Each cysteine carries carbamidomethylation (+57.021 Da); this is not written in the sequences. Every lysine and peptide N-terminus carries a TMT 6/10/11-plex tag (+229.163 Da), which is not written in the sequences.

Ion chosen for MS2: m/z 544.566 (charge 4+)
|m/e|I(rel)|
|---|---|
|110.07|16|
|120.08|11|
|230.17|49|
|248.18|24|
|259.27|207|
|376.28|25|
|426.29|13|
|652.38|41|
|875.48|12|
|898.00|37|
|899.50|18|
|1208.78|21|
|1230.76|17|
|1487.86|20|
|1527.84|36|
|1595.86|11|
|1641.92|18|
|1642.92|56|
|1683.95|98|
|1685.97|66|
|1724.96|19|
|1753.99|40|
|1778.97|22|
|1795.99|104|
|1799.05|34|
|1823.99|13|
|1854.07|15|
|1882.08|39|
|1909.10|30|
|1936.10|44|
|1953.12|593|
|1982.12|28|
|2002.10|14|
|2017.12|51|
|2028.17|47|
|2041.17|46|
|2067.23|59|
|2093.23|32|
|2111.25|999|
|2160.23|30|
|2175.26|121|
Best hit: M[Oxidation]LPTQEITFNKK with a sodium ion in place of a proton (+21.982 Da) (unlocalised) (low)
Precursor neutral mass: 2174.235 Da
Peaks accounted for:
| m/z | ion |
|---|---|
| 120.08 | imm F |
| 230.17 | tag ion |
| 376.28 | y1 |
| 426.29 | b2-64 |
| 1208.78 | y6 |
| 1487.86 | y8 |
| 1685.97 | y10 |
| 1799.05 | y11 |
| 2175.26 | prec |

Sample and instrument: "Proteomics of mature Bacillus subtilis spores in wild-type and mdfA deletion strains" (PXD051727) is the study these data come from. In terms of species, the sample is from Bacillus subtilis PY79. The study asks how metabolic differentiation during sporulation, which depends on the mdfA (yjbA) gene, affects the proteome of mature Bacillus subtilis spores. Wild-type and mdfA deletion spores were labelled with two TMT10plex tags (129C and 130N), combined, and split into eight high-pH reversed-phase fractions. Sample conditions: strain: PY79; material: mature spores; extract: high pH reversed-phase peptide fraction; fraction: 7. The digestion used trypsin. The instrument used was Orbitrap Fusion.